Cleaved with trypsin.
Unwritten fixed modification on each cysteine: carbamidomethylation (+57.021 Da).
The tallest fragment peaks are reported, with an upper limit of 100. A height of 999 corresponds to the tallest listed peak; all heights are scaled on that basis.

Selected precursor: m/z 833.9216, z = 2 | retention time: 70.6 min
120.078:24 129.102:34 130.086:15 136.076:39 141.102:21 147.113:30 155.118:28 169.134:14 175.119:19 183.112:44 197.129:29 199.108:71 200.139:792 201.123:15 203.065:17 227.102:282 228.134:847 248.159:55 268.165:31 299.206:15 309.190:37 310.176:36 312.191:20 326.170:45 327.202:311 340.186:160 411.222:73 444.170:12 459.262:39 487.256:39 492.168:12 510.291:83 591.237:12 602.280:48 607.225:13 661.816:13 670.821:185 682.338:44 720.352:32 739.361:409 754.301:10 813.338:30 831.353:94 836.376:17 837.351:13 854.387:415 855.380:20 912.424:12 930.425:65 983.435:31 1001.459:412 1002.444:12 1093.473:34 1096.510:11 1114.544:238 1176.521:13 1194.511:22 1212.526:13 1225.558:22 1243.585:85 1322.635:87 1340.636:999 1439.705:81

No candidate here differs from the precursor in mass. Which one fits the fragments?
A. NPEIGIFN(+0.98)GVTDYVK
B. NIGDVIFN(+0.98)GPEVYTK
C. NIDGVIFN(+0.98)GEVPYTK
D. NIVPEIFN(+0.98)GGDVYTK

D, i.e. NIVPEIFN(+0.98)GGDVYTK. Matching the b and y ions to the spectrum gives 1 for A, 7 for B, 6 for C and 16 for D.

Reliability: 99%
Fragment annotation: y_1-H2O = 129.102 | y_1-NH3 = 130.086 | imm Y = 136.076 | y_1 = 147.113 | int(VP-CO) = 169.134 | int(VP) = 197.129 | int(PE-CO) = 199.108 | a_2 = 200.139 | int(PE) = 227.102 | b_2 = 228.134 | y_2 = 248.159 | a_3 = 299.206 | b_3-H2O = 309.190 | b_3-NH3 = 310.176 | int(VPE) = 326.170 | b_3 = 327.202 | int(PEI) = 340.186 | y_3 = 411.222 | int(PEIF) = 487.256 | y_4 = 510.291 | int(PEIFN(+0.98)) = 602.280 | y_12-H2O(2+) = 661.816 | y_12(2+) = 670.821 | y_6 = 682.338 | y_13(2+) = 720.352 | y_7 = 739.361 | y_8-H2O = 836.376 | y_8-NH3 = 837.351 | y_8 = 854.387 | y_9-H2O = 983.435 | y_9 = 1001.459 | y_10 = 1114.544 | y_11-H2O = 1225.558 | y_11 = 1243.585 | y_12-H2O = 1322.635 | y_12 = 1340.636 | y_13 = 1439.705